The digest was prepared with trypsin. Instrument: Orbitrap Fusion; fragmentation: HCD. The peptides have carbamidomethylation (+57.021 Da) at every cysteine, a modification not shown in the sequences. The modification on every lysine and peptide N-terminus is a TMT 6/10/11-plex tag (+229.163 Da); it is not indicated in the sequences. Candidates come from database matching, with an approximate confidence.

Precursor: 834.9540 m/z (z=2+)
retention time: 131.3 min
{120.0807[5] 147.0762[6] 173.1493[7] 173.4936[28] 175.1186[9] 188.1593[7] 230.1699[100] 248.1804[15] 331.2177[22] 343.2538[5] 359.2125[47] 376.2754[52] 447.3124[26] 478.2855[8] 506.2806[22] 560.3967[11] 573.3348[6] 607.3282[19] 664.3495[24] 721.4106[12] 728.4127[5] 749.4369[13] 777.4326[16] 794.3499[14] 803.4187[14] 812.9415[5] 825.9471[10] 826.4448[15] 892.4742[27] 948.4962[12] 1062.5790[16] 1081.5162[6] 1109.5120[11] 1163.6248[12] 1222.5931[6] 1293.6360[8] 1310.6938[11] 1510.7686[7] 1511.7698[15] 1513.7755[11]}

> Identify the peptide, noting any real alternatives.
1) EFTGLGN[+0.9840]CLAK (0.85)

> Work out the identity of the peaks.
230.1699 = intact tag, 376.2754 = y1, 359.2125 = b1, 892.4742 = y6, 447.3124 = y2, 664.3495 = b4, 506.2806 = b2, 331.2177 = a1, 607.3282 = b3, 1062.5790 = y8, 777.4326 = b5, 826.4448 = precursor-17(2+), 749.4369 = a5, 1163.6248 = y9, 1310.6938 = y10, 560.3967 = y3, 1109.5120 = b8, 825.9471 = precursor-18(2+), 1293.6360 = b10, 478.2855 = a2, 1222.5931 = b9, 1081.5162 = a8, 120.0807 = immonium F